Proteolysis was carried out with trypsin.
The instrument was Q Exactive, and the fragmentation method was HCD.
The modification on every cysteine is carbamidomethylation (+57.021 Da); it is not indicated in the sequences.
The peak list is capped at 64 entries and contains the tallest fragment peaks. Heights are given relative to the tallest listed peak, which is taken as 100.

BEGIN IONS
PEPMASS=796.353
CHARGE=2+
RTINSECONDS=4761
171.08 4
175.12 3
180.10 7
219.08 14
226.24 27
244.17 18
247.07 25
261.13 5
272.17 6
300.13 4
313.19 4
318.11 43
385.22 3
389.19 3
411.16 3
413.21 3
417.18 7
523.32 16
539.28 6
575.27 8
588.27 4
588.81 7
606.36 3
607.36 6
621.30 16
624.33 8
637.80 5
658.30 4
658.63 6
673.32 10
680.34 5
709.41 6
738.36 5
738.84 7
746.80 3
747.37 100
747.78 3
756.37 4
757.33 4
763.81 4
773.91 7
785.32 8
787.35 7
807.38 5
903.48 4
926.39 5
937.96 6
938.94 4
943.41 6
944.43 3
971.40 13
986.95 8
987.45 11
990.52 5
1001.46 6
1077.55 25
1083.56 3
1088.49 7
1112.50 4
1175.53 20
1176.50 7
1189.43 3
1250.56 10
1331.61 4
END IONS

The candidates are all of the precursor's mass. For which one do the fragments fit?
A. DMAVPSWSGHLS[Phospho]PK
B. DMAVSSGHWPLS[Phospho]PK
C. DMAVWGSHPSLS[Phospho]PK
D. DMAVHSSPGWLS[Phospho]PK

DMAVSSGHWPLS[Phospho]PK, listed as B.

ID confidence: confident
Fragment annotation: 219.08 a2, 244.17 y2, 247.07 b2, 313.19 y3-H3PO4, 318.11 b3, 389.19 a4, 411.16 y3, 417.18 b4, 523.32 y5-H3PO4, 539.28 y10-H3PO4++, 588.27 y10++, 588.81 y11-H3PO4++, 621.30 y5, 624.33 y12-H3PO4++, 637.80 y11++, 673.32 y12++, 709.41 y6-H3PO4, 738.84 y13++, 747.37 p-H3PO4++, 757.33 a8, 785.32 b8, 787.35 p-H2O++, 807.38 y6, 903.48 y8-H3PO4, 943.41 a9, 944.43 y7, 971.40 b9, 990.52 y9-H3PO4, 1001.46 y8, 1077.55 y10-H3PO4, 1088.49 y9, 1175.53 y10, 1250.56 b12-H3PO4